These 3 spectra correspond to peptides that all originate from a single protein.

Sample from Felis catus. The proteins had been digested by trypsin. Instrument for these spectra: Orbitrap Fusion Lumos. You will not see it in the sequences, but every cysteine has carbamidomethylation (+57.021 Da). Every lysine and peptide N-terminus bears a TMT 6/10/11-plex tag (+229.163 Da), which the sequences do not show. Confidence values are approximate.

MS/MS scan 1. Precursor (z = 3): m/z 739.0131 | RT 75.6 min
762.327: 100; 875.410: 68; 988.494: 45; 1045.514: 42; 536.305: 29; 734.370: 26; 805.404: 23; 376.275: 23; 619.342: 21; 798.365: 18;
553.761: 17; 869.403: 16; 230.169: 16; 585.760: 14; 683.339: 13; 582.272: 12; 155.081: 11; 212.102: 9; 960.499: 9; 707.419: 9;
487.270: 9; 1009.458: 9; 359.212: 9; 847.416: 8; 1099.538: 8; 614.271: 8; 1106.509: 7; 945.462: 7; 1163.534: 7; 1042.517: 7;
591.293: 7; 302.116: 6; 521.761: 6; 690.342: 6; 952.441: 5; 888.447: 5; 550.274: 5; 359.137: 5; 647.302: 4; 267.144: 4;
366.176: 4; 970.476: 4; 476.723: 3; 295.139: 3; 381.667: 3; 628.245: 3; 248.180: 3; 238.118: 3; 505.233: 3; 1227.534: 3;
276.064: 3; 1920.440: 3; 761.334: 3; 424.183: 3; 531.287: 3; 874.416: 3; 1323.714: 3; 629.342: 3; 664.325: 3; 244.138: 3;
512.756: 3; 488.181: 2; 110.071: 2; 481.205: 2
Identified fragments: 155.081 = GP internal | 212.102 = GPG internal | 230.169 = whole tag | 276.064 = CD internal | 302.116 = PGM[Oxidation] internal | 359.137 = GPGM[Oxidation] internal | 359.212 = b1 | 376.275 = y1 | 487.270 = b2 | 488.181 = PGM[Oxidation]AD internal | 536.305 = y2 | 553.761 = y8-CH4SO++ | 582.272 = y9-CH4SO++ | 585.760 = y8++ | 614.271 = y9++ | 619.342 = y3-CH4SO | 647.302 = b3 | 683.339 = y3 | 734.370 = y4-CH4SO | 762.327 = b4 | 798.365 = y4 | 805.404 = y5-CH4SO | 847.416 = a5 | 869.403 = y5 | 875.410 = b5 | 952.441 = y6-CH4SO | 960.499 = a6 | 970.476 = b6-H2O | 988.494 = b6 | 1009.458 = y7-CH4SO | 1045.514 = b7 | 1106.509 = y8-CH4SO | 1163.534 = y9-CH4SO | 1227.534 = y9
Putative IDs: {"EQCDLLGPGM[Oxidation]ADM[Oxidation]CK": "confident, 98%"}

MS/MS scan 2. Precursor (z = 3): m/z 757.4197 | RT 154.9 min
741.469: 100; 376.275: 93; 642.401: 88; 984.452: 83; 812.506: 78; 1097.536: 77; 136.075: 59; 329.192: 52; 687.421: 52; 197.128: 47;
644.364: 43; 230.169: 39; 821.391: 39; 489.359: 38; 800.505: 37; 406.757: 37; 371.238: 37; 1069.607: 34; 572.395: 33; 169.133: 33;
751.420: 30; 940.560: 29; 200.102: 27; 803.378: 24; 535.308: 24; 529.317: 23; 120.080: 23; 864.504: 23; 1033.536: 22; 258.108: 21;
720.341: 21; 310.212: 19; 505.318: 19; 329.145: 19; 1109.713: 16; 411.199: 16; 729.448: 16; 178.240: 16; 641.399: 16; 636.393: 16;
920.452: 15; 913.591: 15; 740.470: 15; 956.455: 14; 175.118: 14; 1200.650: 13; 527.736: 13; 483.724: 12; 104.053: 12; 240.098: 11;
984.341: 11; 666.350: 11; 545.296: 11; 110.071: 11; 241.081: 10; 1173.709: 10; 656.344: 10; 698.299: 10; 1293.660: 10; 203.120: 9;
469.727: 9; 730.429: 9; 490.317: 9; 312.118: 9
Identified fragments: 104.053 = immonium M | 136.075 = immonium Y | 230.169 = whole tag | 310.212 = LPV internal | 376.275 = y1 | 489.359 = y2 | 572.395 = y3-CH4SO | 636.393 = y3 | 656.344 = b4-CH4SO | 687.421 = y4-CH4SO | 720.341 = b4 | 751.420 = y4 | 800.505 = y5-CH4SO | 803.378 = b5-H2O | 821.391 = b5 | 864.504 = y5 | 913.591 = y6-CH4SO | 920.452 = b6-CH4SO | 956.455 = a6 | 984.452 = b6 | 1033.536 = b7-CH4SO | 1097.536 = b7 | 1109.713 = y8-CH4SO | 1173.709 = y8 | 1293.660 = b9
Putative IDs: {"EM[Oxidation]VDTYLPVILDM[Oxidation]IK": "confident, 99%"}

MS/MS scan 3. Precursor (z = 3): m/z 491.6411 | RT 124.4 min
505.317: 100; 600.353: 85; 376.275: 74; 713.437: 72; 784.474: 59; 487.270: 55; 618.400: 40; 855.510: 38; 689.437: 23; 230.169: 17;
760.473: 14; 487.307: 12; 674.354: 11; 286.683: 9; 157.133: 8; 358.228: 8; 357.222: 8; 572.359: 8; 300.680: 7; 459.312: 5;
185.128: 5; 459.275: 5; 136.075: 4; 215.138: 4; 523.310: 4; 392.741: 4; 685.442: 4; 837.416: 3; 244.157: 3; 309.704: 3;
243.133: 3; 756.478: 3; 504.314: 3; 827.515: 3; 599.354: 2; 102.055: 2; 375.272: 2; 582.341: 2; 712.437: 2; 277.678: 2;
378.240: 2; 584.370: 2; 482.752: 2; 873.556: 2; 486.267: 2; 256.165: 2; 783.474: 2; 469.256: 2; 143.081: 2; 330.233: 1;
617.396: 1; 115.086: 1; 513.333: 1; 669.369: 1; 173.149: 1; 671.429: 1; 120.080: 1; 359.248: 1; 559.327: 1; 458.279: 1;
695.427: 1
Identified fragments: 102.055 = immonium E | 115.086 = AA-CO internal | 143.081 = AA internal | 157.133 = LA-CO internal | 185.128 = LA internal | 215.138 = EI-CO internal | 230.169 = whole tag | 243.133 = EI internal | 244.157 = y2-H2O++ | 256.165 = LAA internal | 309.704 = y3++ | 330.233 = a1 | 358.228 = b1 | 359.248 = y1-NH3 | 376.275 = y1 | 459.275 = a2 | 469.256 = b2-H2O | 487.270 = b2 | 487.307 = y2-H2O | 505.317 = y2 | 572.359 = a3 | 582.341 = b3-H2O | 600.353 = b3 | 618.400 = y3 | 671.429 = y4-H2O | 685.442 = a4 | 689.437 = y4 | 695.427 = b4-H2O | 713.437 = b4 | 756.478 = a5 | 760.473 = y5 | 784.474 = b5 | 827.515 = a6 | 855.510 = b6 | 873.556 = y6
Putative IDs: {"QEILAALEK": "confident, 99%"}

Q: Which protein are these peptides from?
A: Prosaposin (PSAP, A0ABI7YHN0).

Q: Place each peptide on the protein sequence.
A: EMVDTYLPVILDMIK (155-169), EQCDLLGPGMADMCK (275-289), QEILAALEK (477-485).

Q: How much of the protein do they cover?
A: Sequence coverage is 7% (39 of 571 residues).